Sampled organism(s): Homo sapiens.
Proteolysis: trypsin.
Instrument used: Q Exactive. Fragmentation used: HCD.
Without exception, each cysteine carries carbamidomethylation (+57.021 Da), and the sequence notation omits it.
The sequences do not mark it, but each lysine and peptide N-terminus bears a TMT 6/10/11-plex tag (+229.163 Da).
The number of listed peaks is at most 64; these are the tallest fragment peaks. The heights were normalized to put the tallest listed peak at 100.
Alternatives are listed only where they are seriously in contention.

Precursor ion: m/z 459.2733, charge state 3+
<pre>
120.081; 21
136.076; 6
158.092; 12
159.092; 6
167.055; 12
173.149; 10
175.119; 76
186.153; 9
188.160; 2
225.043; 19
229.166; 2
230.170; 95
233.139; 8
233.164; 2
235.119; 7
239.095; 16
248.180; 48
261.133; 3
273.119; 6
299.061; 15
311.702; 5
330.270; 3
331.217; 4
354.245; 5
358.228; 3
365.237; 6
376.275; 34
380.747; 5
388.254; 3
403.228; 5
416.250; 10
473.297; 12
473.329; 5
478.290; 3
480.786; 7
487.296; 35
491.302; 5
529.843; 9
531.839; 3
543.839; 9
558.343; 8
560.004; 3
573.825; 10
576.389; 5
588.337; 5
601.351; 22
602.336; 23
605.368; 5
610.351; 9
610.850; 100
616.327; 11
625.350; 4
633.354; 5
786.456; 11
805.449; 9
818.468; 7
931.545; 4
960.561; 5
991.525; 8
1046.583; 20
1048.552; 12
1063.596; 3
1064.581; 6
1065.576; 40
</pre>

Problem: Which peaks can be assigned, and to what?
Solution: y1-NH3 158.092, imm. W 159.092, y1 175.119, cleaved tag 230.170, y2-NH3 273.119, y4(2+) 380.747, a1 388.254, y3 403.228, b1 416.250, b4-H2O(2+) 478.290, y6(2+) 480.786, b5(2+) 543.839, internal AEK 558.343, a3 588.337, b6(2+) 601.351, b3 616.327, y6 960.561

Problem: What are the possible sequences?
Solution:
#1 WAEKLDR, very strong, 99%